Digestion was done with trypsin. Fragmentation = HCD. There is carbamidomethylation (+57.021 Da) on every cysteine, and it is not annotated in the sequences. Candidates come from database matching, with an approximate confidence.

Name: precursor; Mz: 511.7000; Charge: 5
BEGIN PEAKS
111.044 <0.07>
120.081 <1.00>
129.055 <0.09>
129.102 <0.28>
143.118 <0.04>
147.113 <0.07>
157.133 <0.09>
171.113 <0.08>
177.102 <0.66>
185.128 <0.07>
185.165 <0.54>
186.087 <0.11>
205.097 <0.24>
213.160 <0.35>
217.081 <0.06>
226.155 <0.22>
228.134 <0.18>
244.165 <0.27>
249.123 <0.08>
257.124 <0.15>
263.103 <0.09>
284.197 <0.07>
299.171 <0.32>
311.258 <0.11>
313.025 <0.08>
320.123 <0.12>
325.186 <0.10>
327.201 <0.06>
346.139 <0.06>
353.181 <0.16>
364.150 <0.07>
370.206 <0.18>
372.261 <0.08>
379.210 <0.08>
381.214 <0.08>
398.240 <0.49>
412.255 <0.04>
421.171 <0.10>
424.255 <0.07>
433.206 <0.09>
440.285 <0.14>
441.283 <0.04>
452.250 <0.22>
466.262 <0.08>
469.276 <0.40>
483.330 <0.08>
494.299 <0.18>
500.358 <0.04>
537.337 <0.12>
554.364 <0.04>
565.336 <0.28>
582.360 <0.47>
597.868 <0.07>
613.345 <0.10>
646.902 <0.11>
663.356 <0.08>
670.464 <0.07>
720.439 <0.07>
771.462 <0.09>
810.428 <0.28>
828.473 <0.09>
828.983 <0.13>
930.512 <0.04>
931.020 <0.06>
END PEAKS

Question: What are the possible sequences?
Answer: LVINAALGFDTFVVMRHGLKKPK - confident

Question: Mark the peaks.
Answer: 120.081 = immonium F, 129.102 = y1-H2O+, 147.113 = y1+, 185.165 = a2+, 213.160 = b2+, 226.155 = y2-H2O+, 244.165 = y2+, 257.124 = internal-NAA, 299.171 = internal-INA, 320.123 = internal-GFD, 327.201 = internal-VIN, 346.139 = internal-FDT-H2O, 364.150 = internal-FDT, 370.206 = internal-INAA, 372.261 = y3+, 398.240 = internal-VINA, 421.171 = internal-GFDT, 433.206 = internal-LGFD, 440.285 = b4+, 483.330 = y4-NH3+, 494.299 = b5-NH3+, 500.358 = y4+, 554.364 = a6+, 565.336 = b6-NH3+, 582.360 = b6+, 646.902 = y11++, 670.464 = y6+, 720.439 = y12++, 828.473 = y14++, 930.512 = y16++, 931.020 = y16++ isotope

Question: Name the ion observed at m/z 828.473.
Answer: The ion observed at m/z 828.473 is y14++. It represents the last 14 residues (DTFVVMRHGLKKPK), charge 2+.

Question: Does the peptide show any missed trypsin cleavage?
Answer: Missed cleavage count: 2; located after R16 and K20.

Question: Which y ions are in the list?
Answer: y1, y2, y3, y4, y6, y11, y12, y14 and y16.

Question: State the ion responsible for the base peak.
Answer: What appears at m/z 120.081 is immonium F, namely the immonium ion of phenylalanine.